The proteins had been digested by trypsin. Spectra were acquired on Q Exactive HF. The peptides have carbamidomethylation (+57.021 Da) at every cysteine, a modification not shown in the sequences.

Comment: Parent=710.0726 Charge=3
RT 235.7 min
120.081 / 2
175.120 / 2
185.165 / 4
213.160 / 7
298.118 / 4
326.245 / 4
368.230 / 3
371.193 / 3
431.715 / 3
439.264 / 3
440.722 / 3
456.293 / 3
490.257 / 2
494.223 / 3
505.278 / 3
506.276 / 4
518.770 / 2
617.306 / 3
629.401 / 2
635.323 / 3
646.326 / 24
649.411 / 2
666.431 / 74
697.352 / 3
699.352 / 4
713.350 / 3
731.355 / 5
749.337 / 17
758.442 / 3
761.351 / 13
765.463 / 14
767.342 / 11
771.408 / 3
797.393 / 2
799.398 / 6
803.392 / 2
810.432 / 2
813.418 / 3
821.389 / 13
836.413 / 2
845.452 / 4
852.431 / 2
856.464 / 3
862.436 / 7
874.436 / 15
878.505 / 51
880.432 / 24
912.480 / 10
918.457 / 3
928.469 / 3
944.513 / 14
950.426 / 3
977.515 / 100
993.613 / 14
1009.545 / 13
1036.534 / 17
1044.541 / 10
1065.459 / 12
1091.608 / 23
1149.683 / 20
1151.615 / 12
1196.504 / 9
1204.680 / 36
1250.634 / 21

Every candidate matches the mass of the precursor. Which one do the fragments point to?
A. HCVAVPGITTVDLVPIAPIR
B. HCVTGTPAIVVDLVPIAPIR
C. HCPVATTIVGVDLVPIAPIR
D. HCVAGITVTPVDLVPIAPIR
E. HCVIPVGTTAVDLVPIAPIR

Choice C (HCPVATTIVGVDLVPIAPIR). How many b and y ions match? 7 for A, 7 for B, 13 for C, 7 for D and 7 for E.

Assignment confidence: very high, 99%
Ions assigned:
  175.120 y1
  368.230 y3-NH3
  371.193 internal VGVD
  431.715 b8-H2O++
  439.264 y4-NH3
  440.722 b8++
  456.293 y4
  490.257 b9++
  494.223 b4
  518.770 b10++
  649.411 y6-NH3
  666.431 y6
  749.337 b7-H2O
  767.342 b7
  771.408 b15-H2O++
  862.436 b8-H2O
  880.432 b8
  993.613 y9
  1036.534 b10
  1149.683 y11
  1250.634 b12